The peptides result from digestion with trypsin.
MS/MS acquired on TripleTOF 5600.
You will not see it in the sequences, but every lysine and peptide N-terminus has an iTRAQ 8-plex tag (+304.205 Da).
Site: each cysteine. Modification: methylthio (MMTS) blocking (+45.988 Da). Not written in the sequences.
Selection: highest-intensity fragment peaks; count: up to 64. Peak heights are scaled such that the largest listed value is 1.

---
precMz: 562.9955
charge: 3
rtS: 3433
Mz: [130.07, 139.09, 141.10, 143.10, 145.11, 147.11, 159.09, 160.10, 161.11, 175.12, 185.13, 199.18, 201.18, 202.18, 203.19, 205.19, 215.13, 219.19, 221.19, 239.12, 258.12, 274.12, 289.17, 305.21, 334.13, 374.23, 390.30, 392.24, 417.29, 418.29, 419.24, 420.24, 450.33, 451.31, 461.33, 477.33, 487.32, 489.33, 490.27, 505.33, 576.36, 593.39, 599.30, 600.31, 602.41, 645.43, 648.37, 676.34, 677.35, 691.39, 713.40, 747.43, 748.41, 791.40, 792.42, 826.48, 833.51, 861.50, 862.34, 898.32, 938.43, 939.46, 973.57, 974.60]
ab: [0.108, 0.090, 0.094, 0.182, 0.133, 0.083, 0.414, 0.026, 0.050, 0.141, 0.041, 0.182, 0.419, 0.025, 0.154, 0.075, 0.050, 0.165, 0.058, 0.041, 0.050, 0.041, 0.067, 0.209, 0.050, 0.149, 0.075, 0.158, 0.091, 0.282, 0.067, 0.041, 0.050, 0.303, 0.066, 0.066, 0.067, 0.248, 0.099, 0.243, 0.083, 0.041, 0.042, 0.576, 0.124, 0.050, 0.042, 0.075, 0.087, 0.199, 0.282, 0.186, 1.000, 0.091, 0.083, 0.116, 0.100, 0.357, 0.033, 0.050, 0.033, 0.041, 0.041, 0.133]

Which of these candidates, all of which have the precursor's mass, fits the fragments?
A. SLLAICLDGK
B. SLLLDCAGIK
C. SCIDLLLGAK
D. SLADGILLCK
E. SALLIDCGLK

Candidate D. b and y ions that find a matching peak: 4 for A, 4 for B, 3 for C, 12 for D and 4 for E.

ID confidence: 99%
Annotation:
ion	m/z
b5	748.41
y2	600.31
b6	861.50
y1	451.31
y3	713.40
b2	505.33
cleaved tag	305.21
b4	691.39
b1	392.24
b7	974.60
y4	826.48
b3	576.36
b2-H2O	487.32
a2	477.33
y9++	648.37